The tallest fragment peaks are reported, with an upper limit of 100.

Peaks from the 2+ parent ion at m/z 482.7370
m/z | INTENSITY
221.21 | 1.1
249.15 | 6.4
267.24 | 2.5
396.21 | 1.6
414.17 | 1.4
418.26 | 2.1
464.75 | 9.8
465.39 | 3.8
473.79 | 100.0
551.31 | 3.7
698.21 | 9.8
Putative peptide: EHFSPYGK
Confidence: almost certain, 99%
Formula: C45H61N11O13 | Explained intensity: 90% | Cleavages seen: 3 of 7
Peaks accounted for:
| m/z | ion |
|---|---|
| 249.15 | b2-18 |
| 267.24 | b2 |
| 396.21 | b3-18 |
| 414.17 | b3 |
| 418.26 | y7^2 |
| 473.79 | precursor-18^2 |
| 551.31 | y5 |
| 698.21 | y6 |

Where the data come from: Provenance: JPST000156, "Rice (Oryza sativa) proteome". This sample is of Oryza sativa origin. The sample was digested using trypsin. Which instrument? LTQ Orbitrap. Expect fragment mass errors of up to 0.5 m/z.